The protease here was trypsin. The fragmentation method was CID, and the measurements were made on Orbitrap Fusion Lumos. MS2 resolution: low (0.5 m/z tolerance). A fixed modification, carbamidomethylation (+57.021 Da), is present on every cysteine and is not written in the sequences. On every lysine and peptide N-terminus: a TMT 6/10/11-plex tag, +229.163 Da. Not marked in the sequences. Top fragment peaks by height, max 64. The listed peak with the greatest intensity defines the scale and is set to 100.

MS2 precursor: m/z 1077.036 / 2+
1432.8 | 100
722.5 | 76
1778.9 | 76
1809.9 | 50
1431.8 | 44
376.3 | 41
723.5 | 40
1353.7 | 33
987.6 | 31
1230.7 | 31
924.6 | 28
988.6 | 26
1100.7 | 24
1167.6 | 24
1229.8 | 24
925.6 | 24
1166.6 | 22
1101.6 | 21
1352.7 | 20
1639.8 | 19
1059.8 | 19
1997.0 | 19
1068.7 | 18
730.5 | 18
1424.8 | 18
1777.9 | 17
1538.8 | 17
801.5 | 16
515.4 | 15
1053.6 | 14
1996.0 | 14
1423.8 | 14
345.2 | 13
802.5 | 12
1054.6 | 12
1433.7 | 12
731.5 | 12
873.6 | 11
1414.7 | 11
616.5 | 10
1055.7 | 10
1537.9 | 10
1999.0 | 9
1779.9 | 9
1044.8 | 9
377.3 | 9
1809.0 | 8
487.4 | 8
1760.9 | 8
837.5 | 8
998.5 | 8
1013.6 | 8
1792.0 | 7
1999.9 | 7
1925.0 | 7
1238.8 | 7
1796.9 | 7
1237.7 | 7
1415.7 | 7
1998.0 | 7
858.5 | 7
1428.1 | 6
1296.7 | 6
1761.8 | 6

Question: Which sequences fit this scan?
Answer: DGLTNAGELESDSGSDK
Confidence: 0.99
Could also be: n/a

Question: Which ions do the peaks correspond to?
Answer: 722.5: y5, 1431.8: b12, 376.3: y1, 723.5: y5 isotope, 987.6: b8, 924.6: y7, 1100.7: b9, 1229.8: b10, 1166.6: y9, 1101.6: b9 isotope, 1352.7: y11, 730.5: b5, 1777.9: b16, 801.5: b6, 515.4: b3, 1053.6: y8, 1423.8: y12, 345.2: b1, 1054.6: y8 isotope, 1414.7: b12-17, 616.5: b4, 1537.9: y13, 377.3: y1 isotope, 1809.0: y16, 487.4: a3, 1760.9: b16-17, 837.5: y6, 1792.0: y16-17, 1415.7: b12-17 isotope, 858.5: b7, 1761.8: b16-17 isotope